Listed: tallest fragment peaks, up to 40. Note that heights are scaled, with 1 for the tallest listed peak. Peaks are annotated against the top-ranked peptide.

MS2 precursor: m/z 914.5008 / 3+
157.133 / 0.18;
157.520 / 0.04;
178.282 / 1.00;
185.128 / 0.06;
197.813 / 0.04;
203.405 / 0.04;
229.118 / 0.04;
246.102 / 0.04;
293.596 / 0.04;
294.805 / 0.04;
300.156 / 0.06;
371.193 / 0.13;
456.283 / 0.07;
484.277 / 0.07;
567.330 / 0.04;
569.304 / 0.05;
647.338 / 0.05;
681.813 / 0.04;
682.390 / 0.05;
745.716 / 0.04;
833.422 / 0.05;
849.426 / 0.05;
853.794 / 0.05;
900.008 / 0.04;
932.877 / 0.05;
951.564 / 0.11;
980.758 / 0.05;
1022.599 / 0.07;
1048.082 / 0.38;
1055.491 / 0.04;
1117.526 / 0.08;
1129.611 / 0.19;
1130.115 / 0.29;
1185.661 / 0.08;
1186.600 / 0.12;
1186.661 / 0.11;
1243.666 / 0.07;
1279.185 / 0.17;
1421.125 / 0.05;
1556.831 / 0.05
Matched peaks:
569.304 → y5
682.390 → y6 +L
951.564 → y9 +GVI
1022.599 → y10 +A
1185.661 → y11 +Y
1048.082 → y19++
1129.611 → y20++ +Y
1243.666 → y22++ +DL
1279.185 → y23++ +A
185.128 → b2 +AI
371.193 → b4 +AD
484.277 → b5 +L
647.338 → b6 +Y
1556.831 → b14
157.133 → a2
456.283 → a5
229.118 → internal DL
300.156 → internal IAD
1130.115 → y20++ 13C
1186.661 → y11 13C
Assignment: AIADLYPSLDRDLLYAGVILHDLGK 90%
Monoisotopic mass: 2740.4800 Da
Matched intensity: 54%
Protein match: 3'-5' exoribonuclease YhaM (yhaM, O07521)
Residues: 173-197
Observed mass: 2740.481 Da
Stretches of unproven order: A1-I2, P7-L14, G17-I19, H21-K25

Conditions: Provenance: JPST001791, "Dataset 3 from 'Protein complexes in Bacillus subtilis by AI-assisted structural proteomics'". The sample under study is from Bacillus subtilis subsp. subtilis str. 168. Recorded for this sample: strain: 168; material: cells, soluble proteome; treatment: in-cell crosslinking with DSSO; extract: crosslinked peptides enriched by cation exchange and size exclusion chromatography. Proteins were proteolysed with trypsin. Acquisition instrument: Orbitrap Fusion Lumos.